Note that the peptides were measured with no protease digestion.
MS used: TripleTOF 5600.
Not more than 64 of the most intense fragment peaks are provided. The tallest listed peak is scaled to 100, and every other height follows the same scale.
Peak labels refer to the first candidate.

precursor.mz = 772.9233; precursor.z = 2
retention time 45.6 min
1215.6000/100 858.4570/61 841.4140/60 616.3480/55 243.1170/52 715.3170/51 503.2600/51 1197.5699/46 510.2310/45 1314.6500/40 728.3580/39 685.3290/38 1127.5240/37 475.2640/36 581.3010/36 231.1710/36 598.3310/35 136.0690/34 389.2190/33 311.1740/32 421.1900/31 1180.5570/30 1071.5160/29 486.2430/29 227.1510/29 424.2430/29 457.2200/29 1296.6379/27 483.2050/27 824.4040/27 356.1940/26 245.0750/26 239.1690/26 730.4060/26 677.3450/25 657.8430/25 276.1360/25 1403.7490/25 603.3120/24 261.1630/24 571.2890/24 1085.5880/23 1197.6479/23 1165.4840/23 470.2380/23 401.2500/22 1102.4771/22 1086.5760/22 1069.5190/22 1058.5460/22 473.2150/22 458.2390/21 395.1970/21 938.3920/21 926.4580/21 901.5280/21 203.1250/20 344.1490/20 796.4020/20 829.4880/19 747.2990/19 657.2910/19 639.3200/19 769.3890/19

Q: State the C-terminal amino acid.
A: Leucine or isoleucine (L/I).

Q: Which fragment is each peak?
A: [(231.17, "y(2)+"), (261.16, "b(2)+"), (389.22, "b(3)+"), (503.26, "b(4)+"), (616.35, "b(5)+"), (858.46, "b(8)+"), (1086.58, "b(10)+"), (1215.60, "b(11)+"), (1314.65, "b(12)+"), (486.24, "b(4)-NH3+"), (598.33, "b(5)-H2O+"), (769.39, "b(7)-H2O+"), (841.41, "b(8)-NH3+"), (1069.52, "b(10)-NH3+"), (1197.57, "b(11)-H2O+"), (1296.64, "b(12)-H2O+"), (475.26, "a(4)+"), (344.15, "internal DEV"), (356.19, "internal QNL"), (470.24, "internal QNLN")]

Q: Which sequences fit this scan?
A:
1. IFQNLNGALDEVVL | almost certain

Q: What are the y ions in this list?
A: y2.

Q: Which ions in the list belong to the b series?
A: b2, b3, b4, b5, b8, b10, b11 and b12.